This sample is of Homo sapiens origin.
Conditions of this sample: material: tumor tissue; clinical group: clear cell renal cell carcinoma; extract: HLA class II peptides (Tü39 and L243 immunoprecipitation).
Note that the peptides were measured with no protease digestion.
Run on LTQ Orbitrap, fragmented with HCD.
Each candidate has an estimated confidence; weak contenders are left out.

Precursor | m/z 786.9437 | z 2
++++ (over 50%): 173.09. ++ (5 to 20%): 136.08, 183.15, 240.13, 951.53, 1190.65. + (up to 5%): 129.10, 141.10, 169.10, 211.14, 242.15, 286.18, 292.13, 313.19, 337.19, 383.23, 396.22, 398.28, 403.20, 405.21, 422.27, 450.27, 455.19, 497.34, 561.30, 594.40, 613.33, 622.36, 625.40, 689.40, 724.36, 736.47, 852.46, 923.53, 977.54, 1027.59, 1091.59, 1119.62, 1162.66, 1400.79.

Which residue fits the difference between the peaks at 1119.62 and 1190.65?
It works out to 71.03, which fits alanine (A) (residue mass 71.04).

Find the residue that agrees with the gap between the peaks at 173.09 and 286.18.
Between the peaks lies a gap of 113.09, matching leucine or isoleucine (L/I), for which the residue mass is 113.08.

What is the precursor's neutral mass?
1571.873 Da, calculated as (m/z − 1.00728) × 2.

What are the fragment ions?
173.09	y2 +PG
286.18	y3 +L
383.23	y4 +P
622.36	y7 +PAA
497.34	b5
625.40	b6 +Q
951.53	b8 +YY
1119.62	b10 +PA
1190.65	b11 +A
1400.79	b13 +PL
211.14	b2-NH3
923.53	a8
1162.66	a11
141.10	int(PA-CO)
169.10	int(PA)
240.13	int(PAA)
242.15	int(IQ)
292.13	int(QY)
337.19	int(PAAP)
398.28	int(KGVI)
403.20	int(YPAA)
405.21	int(IQY)
450.27	int(PAAPL)
455.19	int(QYY)
136.08	Imm-Y

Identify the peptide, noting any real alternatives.
1. VKGVIQYYPAAPLPG | firm, 98%

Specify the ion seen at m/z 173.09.
The peak at m/z 173.09 comes from y2, that is, the last 2 residues (PG), charge 1+.

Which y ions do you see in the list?
y2, y3, y4 and y7.

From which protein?
Galactokinase (GALK1, P51570), residues 110 to 124.

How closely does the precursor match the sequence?
Against the calculated m/z of 786.9429, the error is +1.1 ppm.